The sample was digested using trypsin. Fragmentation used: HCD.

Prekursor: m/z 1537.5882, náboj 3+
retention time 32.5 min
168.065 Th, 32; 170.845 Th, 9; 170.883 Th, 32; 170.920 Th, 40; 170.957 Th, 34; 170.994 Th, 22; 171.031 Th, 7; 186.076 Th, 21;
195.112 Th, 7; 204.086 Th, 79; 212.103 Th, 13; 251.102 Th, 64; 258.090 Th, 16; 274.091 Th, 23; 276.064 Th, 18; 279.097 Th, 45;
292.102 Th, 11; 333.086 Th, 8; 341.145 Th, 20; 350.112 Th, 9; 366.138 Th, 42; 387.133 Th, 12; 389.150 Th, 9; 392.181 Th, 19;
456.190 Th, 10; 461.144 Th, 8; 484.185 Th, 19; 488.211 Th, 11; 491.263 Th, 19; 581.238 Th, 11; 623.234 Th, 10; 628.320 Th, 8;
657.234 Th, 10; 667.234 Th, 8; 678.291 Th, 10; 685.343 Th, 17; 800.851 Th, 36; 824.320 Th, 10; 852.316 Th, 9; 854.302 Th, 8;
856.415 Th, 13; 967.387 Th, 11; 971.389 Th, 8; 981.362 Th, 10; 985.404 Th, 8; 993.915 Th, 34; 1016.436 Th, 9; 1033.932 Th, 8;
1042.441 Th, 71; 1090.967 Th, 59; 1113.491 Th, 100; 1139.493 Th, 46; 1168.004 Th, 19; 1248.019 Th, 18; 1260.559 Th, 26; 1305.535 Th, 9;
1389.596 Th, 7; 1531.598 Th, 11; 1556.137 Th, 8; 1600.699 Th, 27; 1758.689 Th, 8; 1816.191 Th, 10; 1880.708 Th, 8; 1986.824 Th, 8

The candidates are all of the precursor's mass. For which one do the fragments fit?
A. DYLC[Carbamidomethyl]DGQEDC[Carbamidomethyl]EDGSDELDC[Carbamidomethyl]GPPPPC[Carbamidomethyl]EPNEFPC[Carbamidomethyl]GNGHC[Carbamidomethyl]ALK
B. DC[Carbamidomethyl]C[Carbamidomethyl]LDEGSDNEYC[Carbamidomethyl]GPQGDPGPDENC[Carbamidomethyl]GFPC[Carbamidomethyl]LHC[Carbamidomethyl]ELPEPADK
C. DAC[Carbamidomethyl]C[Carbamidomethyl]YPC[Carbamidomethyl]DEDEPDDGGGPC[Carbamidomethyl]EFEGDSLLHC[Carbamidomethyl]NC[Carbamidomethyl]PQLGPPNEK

Select A (DYLC[Carbamidomethyl]DGQEDC[Carbamidomethyl]EDGSDELDC[Carbamidomethyl]GPPPPC[Carbamidomethyl]EPNEFPC[Carbamidomethyl]GNGHC[Carbamidomethyl]ALK).

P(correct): 99%
Fragment assignments:
491.263,y4
628.320,y5
685.343,y6
856.415,y8
1016.436,y9
1113.491,y10
1260.559,y11
1389.596,y12
1600.699,y14
800.851,y14 2+
1986.824,y17
993.915,y17 2+
1042.441,y18 2+
1090.967,y19 2+
1139.493,y20 2+
1168.004,y21 2+
1248.019,y22 2+
1305.535,y23 2+
1556.137,y28 2+
279.097,b2
392.181,b3
667.234,b5
852.316,b7
981.362,b8
985.404,y17-NH3 2+
1033.932,y18-NH3 2+
251.102,a2
824.320,a7
195.112,internal PP
212.103,internal PN
258.090,internal PC[Carbamidomethyl]
276.064,internal C[Carbamidomethyl]D
333.086,internal C[Carbamidomethyl]DG
341.145,internal EPN
387.133,internal PC[Carbamidomethyl]E
389.150,internal LC[Carbamidomethyl]D
461.144,internal C[Carbamidomethyl]DGQ
484.185,internal PPC[Carbamidomethyl]E
488.211,internal PNEF
581.238,internal PPPC[Carbamidomethyl]E
623.234,internal PC[Carbamidomethyl]GNGH
678.291,internal PPPPC[Carbamidomethyl]E